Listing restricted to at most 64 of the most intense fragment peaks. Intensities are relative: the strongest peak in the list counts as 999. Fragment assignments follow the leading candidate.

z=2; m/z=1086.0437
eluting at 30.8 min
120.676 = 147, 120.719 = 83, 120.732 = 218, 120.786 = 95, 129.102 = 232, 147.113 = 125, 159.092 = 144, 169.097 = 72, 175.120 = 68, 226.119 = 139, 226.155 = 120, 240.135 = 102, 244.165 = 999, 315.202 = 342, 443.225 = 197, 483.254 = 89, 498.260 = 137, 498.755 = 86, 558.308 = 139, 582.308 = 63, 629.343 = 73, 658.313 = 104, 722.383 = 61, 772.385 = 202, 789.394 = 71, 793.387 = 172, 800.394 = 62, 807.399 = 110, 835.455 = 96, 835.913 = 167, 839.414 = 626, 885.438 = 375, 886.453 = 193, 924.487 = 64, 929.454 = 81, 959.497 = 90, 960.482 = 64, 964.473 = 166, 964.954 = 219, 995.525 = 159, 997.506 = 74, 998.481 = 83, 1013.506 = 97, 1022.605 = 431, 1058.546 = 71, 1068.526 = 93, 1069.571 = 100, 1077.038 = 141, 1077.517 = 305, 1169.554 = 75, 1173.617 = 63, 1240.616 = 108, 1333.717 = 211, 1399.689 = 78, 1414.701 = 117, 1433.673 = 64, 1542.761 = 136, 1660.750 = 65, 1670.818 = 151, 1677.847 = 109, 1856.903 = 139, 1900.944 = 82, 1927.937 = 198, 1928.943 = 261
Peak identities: 244.165 y2, 315.202 y3, 1077.517 precursor-NH3²⁺, 1928.943 b17 iso1, 129.102 y1-H2O, 772.385 b6, 1927.937 b17, 835.913 b15²⁺, 964.473 b17²⁺, 1670.818 b15, 159.092 imm W, 1077.038 precursor-H2O²⁺, 558.308 y5, 1856.903 b16, 1542.761 b13, 147.113 y1, 226.155 y2-H2O, 1414.701 b12, 807.399 b14²⁺, 658.313 b11²⁺, 959.497 y9, 998.481 b8, 1399.689 y13, 629.343 y6, 1173.617 y11
Proposed peptide: MNQELRPETLCVQAGWAPK
Confidence in the match: 99%
Modified residues: none | Elemental formula: C94H151N27O28S2 | Theoretical neutral mass: 2170.0663 Da | Share of listed intensity explained: 47% | Cleavages seen: 11 of 18 | Residues the ladder does not order: M1-R6, P7-E8, T9-L10

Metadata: The sample was taken from Akkermansia muciniphila ATCC BAA-835. Sample conditions: strain: MucT (ATCC BAA-835); material: cells; medium: basal medium; treatment: vehicle control; time: 12 h. The digestion used trypsin. How were the spectra acquired? On Orbitrap Exploris 480, using HCD.